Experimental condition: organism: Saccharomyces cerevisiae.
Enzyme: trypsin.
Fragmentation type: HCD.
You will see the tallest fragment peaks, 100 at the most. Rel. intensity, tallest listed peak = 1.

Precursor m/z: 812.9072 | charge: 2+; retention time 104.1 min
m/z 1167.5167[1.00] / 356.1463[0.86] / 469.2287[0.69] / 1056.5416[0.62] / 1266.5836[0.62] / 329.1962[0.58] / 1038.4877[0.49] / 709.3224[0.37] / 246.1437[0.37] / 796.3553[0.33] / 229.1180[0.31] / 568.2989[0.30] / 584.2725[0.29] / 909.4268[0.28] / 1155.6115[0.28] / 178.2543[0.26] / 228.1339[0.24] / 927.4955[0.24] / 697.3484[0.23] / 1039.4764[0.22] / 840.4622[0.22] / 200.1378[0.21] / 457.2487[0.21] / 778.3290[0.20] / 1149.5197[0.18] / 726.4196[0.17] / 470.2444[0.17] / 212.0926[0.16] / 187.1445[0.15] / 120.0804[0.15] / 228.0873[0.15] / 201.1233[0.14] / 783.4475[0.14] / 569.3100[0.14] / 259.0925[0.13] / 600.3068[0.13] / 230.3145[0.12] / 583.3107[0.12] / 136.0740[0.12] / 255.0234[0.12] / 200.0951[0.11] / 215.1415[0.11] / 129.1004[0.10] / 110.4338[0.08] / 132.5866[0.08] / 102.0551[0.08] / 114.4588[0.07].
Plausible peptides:
1. EIDHDVSLEEVINI (99%)
Mods: none | Elemental formula: C70H113N17O27 | Theoretical neutral mass: 1623.7992 Da | Error: +0.4 ppm | Precursor neutral mass: 1623.800 Da | Order taken from the database: E1-V6, N13-I14
Annotated peaks: 102.0551 (a1+), 215.1415 (a2+), 228.1339 (y2-H2O+), 229.1180 (y2-NH3+), 246.1437 (y2+), 584.2725 (b10++), 709.3224 (b6+), 778.3290 (b7-H2O+), 796.3553 (b7+), 909.4268 (b8+), 1038.4877 (b9+), 1149.5197 (b10-H2O+), 1167.5167 (b10+), 1266.5836 (b11+)